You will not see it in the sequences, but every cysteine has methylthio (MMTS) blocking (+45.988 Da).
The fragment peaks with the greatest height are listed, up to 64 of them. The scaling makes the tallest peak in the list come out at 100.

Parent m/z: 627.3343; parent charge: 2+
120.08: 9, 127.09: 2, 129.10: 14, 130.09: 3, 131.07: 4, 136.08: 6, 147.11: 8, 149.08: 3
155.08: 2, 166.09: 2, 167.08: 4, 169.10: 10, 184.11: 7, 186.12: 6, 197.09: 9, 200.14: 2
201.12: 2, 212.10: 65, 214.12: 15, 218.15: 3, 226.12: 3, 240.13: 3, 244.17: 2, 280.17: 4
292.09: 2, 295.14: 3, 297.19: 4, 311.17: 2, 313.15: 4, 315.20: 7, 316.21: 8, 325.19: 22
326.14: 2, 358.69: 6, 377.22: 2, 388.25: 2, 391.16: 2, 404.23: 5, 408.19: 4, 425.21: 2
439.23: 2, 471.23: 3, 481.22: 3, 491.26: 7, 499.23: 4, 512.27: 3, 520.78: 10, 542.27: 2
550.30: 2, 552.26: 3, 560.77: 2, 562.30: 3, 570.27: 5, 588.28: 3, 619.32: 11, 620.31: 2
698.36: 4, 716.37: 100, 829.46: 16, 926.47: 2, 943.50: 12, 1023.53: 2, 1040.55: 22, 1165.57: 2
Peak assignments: 147.11 y1+ +K, 218.15 y2+ +A, 404.23 y3+ +W, 491.26 y4+ +S, 562.30 y5+ +A, 619.32 y6+ +G, 716.37 y7+ +P, 358.69 y7++, 829.46 y8+ +L, 943.50 y9+ +N, 1040.55 y10+ +P, 520.78 y10++, 214.12 b2+ +VN, 311.17 b3+ +P, 425.21 b4+ +N, 129.10 y1-H2O+, 130.09 y1-NH3+, 200.14 y2-H2O+, 201.12 y2-NH3+, 698.36 y7-H2O+, 926.47 y9-NH3+, 1023.53 y10-NH3+, 512.27 y10-NH3++, 197.09 b2-NH3+, 408.19 b4-NH3+, 186.12 a2+, 127.09 internal PG-CO, 155.08 internal PG, 184.11 internal NP-CO, 212.10 internal NP, 226.12 internal PGA, 313.15 internal PGAS, 325.19 internal PNL, 326.14 internal NPN, 439.23 internal NPNL, 499.23 internal PGASW, 550.30 internal PNLPGA, 570.27 internal PGASWA
Interpretation: VNPNLPGASWAK, 99%
Mods: none | Chemical formula: C57H88N16O16 | Precursor error: -1.9 ppm | Share of listed intensity explained: 80% | Cleavages seen: 10 of 11 | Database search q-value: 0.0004 | Residues the ladder does not order: V1-N2

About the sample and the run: Species of origin: Marchantia polymorpha. The digest was prepared with trypsin. Acquisition details: instrument Orbitrap Exploris 480, fragmentation HCD.